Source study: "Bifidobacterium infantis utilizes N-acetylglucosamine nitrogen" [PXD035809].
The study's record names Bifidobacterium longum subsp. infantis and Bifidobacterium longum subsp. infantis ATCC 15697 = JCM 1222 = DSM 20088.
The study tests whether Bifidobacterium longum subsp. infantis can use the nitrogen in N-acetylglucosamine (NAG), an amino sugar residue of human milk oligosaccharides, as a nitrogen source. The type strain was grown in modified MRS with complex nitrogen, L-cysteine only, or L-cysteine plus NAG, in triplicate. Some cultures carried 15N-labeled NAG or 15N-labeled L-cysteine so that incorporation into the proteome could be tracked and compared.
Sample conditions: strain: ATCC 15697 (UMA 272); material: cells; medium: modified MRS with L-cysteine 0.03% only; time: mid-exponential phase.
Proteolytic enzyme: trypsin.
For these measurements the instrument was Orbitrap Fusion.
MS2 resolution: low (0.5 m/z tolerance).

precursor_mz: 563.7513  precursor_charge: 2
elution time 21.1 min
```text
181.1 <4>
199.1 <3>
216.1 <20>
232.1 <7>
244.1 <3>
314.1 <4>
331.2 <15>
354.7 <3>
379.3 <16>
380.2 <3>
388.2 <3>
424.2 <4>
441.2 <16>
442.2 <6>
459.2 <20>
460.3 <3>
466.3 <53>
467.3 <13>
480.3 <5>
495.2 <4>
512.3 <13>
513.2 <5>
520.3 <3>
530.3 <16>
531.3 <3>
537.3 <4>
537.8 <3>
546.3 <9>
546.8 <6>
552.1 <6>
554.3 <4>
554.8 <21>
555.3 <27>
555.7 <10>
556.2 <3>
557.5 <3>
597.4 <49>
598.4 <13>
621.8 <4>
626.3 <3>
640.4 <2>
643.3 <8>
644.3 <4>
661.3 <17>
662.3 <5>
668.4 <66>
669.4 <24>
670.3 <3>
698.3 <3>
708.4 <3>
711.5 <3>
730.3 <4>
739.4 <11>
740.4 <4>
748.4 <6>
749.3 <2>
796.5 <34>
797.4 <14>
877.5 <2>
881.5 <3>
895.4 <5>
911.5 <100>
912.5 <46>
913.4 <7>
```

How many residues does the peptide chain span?
It has 11 residues.

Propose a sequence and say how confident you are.
SQDGAAMSFGR [confident, 99%]

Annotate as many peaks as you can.
199.1: b2-NH3 | 216.1: b2 | 232.1: y2 | 314.1: b3-NH3 | 331.2: b3 | 379.3: y3 | 380.2: y3 iso1 | 388.2: b4 | 441.2: b5-H2O | 459.2: b5 | 460.3: b5 iso1 | 466.3: y4 | 467.3: y4 iso1 | 512.3: b6-H2O | 520.3: y10(2+) | 530.3: b6 | 531.3: b6 iso1 | 554.8: parent-H2O(2+) | 597.4: y5 | 598.4: y5 iso1 | 643.3: b7-H2O | 661.3: b7 | 662.3: b7 iso1 | 668.4: y6 | 669.4: y6 iso1 | 730.3: b8-H2O | 739.4: y7 | 740.4: y7 iso1 | 748.4: b8 | 749.3: b8 iso1 | 796.5: y8 | 797.4: y8 iso1 | 877.5: b9-H2O | 895.4: b9 | 911.5: y9 | 912.5: y9 iso1

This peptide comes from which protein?
Formate acetyltransferase (Blon_1715, B7GSW1, Bifidobacterium longum), residues 290 to 300.

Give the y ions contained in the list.
y2, y3, y4, y5, y6, y7, y8, y9 and y10.

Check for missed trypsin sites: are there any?
No site was missed.